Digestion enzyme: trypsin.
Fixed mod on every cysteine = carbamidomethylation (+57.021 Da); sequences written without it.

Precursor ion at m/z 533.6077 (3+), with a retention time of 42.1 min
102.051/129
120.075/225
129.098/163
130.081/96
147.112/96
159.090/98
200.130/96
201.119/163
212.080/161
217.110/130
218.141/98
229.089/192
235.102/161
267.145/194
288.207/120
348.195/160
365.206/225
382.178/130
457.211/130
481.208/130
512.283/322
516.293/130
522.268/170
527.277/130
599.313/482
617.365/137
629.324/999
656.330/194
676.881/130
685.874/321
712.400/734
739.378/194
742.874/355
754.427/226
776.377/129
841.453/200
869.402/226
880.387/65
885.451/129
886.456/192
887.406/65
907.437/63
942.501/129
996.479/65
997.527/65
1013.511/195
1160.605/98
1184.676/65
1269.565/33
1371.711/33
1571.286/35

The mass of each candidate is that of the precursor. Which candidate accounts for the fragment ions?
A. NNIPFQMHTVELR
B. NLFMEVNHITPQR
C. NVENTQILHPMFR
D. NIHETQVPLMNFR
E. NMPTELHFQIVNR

NNIPFQMHTVELR, listed as A. b and y ions with a match: 11 for A, 2 for B, 2 for C, 3 for D and 1 for E.

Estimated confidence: almost certain
Ions assigned: 229.09 b2; 288.21 y2; 617.37 y5; 629.32 y10++; 656.33 b11++; 676.88 y11-H2O++; 685.87 y11++; 742.87 y12++; 754.43 y6; 885.45 y7; 996.48 y8-NH3; 1013.51 y8; 1160.61 y9